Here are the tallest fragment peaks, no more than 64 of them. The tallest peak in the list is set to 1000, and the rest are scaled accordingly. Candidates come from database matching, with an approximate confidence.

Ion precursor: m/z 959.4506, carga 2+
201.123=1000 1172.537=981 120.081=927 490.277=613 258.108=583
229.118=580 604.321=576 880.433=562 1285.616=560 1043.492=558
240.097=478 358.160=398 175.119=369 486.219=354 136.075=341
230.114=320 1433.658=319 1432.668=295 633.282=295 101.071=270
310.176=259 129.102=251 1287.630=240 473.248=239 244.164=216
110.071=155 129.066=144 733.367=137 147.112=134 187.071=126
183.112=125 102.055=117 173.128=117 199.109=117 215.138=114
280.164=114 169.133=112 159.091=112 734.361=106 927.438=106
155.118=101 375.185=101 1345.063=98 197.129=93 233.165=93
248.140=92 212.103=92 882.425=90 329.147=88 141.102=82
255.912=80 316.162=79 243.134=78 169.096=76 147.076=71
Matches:
1. DIEQFIEYFENPAFR - 0.99
PTMs: none
Formula: C90H124N20O27
Calculated mass: 1916.8945 Da
Error: -4.1 ppm
Share of listed intensity explained: 73%
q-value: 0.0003
Protein match: Elongator complex protein 3 (Elp3, Q9VQZ6)
Position in protein: 299-313
Measured neutral mass: 1916.887 Da
Order not fixed by the main ion series: D1-I2, P12-F14
Peaks accounted for:
201.123=1000 [a(2)] 1172.537=981 [y(9)] 120.081=927 [imm. F] 490.277=613 [y(4)] 258.108=583 [internal-EQ]
229.118=580 [b(2)] 604.321=576 [y(5)] 880.433=562 [y(7)] 1285.616=560 [y(10)] 1043.492=558 [y(8)]
240.097=478 [internal-EQ-H2O] 358.160=398 [b(3)] 175.119=369 [y(1)] 486.219=354 [b(4)] 136.075=341 [imm. Y]
230.114=320 [internal-EQ-CO] 1433.658=319 [n/a] 1432.668=295 [n/a] 633.282=295 [b(5)] 101.071=270 [imm. Q]
310.176=259 [n/a] 129.102=251 [n/a] 1287.630=240 [n/a] 473.248=239 [y(4)-NH3] 244.164=216 [n/a]
110.071=155 [n/a] 129.066=144 [n/a] 733.367=137 [y(6)] 147.112=134 [n/a] 187.071=126 [n/a]
183.112=125 [n/a] 102.055=117 [imm. E] 173.128=117 [n/a] 199.109=117 [n/a] 215.138=114 [internal-IE-CO]
280.164=114 [n/a] 169.133=112 [n/a] 159.091=112 [n/a] 734.361=106 [n/a] 927.438=106 [n/a]
155.118=101 [n/a] 375.185=101 [n/a] 1345.063=98 [n/a] 197.129=93 [n/a] 233.165=93 [n/a]
248.140=92 [n/a] 212.103=92 [internal-NP] 882.425=90 [n/a] 329.147=88 [n/a] 141.102=82 [internal-PA-CO]
255.912=80 [n/a] 316.162=79 [n/a] 243.134=78 [internal-IE] 169.096=76 [internal-PA] 147.076=71 [n/a]

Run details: Sample source (organism): Drosophila melanogaster. Proteolysis was carried out with trypsin. Instrument = Q Exactive; fragmentation = HCD.